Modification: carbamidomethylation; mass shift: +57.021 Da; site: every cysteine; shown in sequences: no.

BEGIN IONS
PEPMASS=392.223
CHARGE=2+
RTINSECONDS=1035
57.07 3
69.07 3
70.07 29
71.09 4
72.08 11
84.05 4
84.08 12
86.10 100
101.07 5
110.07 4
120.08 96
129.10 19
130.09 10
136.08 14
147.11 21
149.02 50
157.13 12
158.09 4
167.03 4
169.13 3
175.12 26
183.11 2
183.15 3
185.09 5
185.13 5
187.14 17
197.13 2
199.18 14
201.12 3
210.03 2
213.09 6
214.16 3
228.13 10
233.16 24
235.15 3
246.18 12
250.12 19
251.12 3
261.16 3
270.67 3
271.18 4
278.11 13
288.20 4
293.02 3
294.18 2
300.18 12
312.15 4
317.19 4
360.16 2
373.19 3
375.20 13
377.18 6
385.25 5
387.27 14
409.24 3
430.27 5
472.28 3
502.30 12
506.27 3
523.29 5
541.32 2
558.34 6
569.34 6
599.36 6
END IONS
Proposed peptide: DVPSPLR [95%]
Modifications: none | Molecular formula: C34H58N10O11 | Calculated mass: 782.4287 Da | Bonds covered: 5 of 6 | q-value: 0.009 | Source protein: Inactive serine/threonine-protein kinase PLK5 (Plk5, Q4FZD7) | Protein positions: 470-476 | Order taken from the database: D1-V2
Ions assigned: immonium P (70.07), immonium V (72.08), immonium L/I (86.10), y1-NH3 (158.09), y1 (175.12), y4-NH3++ (228.13), y2-NH3 (271.18), y2 (288.20), b3 (312.15), y3 (385.25), y4 (472.28), y5 (569.34)

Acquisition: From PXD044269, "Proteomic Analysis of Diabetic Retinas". Sample species: Mus musculus. Experimental condition: strain: C57BL/6J; material: retina; extract: global proteome (no glycan enrichment). Digestion: trypsin. The peptide ions were fragmented by HCD; the mass spectrometer was LTQ Orbitrap Velos.